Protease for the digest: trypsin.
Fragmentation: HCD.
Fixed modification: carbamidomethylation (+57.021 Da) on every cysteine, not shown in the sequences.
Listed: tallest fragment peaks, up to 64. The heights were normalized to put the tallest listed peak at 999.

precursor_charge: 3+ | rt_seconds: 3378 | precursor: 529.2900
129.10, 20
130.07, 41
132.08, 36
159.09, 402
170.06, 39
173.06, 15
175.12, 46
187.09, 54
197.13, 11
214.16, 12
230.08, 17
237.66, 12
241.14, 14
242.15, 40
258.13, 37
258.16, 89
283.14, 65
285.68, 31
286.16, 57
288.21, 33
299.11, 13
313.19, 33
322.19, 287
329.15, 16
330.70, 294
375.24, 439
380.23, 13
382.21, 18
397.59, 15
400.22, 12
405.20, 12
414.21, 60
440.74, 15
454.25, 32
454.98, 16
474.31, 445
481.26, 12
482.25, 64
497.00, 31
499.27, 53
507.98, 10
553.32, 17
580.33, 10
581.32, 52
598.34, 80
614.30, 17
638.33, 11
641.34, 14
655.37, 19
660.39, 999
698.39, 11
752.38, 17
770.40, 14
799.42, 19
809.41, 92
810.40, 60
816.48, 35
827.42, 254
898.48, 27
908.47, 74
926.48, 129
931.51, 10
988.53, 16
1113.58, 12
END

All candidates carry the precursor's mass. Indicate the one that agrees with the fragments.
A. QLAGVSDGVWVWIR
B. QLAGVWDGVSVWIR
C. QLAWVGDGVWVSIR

QLAWVGDGVWVSIR, option C.

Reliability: 0.99
Peak identities: 175.12 = y(1), 288.21 = y(2), 375.24 = y(3), 474.31 = y(4), 237.66 = y(4)++, 660.39 = y(5), 330.70 = y(5)++, 380.23 = y(6)++, 816.48 = y(7), 931.51 = y(8), 988.53 = y(9), 242.15 = b(2), 313.19 = b(3), 499.27 = b(4), 598.34 = b(5), 655.37 = b(6), 770.40 = b(7), 827.42 = b(8), 926.48 = b(9), 322.19 = y(5)-NH3++, 481.26 = b(4)-H2O, 482.25 = b(4)-NH3, 580.33 = b(5)-H2O, 581.32 = b(5)-NH3, 638.33 = b(6)-NH3, 752.38 = b(7)-H2O, 809.41 = b(8)-H2O, 908.47 = b(9)-H2O, 214.16 = a(2), 799.42 = a(8), 173.06 = internal GD, 230.08 = internal GDG, 258.13 = internal AW, 258.16 = internal WV-CO, 286.16 = internal WV, 329.15 = internal VGDG, 159.09 = imm. W